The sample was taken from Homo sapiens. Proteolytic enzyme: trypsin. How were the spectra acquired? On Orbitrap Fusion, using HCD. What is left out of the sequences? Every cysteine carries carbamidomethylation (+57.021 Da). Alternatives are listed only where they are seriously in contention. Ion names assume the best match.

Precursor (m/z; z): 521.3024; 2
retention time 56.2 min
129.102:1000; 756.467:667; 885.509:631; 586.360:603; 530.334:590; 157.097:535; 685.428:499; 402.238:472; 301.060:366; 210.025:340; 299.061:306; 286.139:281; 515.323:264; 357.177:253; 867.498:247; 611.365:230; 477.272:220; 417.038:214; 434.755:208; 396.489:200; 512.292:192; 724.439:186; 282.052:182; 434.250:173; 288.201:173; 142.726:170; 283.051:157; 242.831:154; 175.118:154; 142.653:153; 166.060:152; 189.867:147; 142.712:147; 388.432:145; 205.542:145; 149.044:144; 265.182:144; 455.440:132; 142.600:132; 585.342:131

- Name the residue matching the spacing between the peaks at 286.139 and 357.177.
  A gap of 71.038 fits alanine (A), residue mass 71.037.

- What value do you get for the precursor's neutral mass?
  1040.590 Da, which is the difference m/z − 1.00728 multiplied by 2.

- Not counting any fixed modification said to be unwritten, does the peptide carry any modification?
  Yes. Modification(s): a SILAC label on K11.

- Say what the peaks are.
  129.102 a2 | 157.097 b2 | 265.182 y3 | 286.139 b3 | 357.177 b4 | 402.238 y4 | 434.250 y9-18(2+) | 512.292 prec-18(2+) | 515.323 y5 | 586.360 y6 | 685.428 y7 | 756.467 y8 | 867.498 y9-18 | 885.509 y9

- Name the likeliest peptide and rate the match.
  GVEAVAIHGGK(+4)
Est. probability: 0.99

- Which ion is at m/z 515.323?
  The peak at m/z 515.323 is y5: the last 5 residues (IHGGK), charge 1+.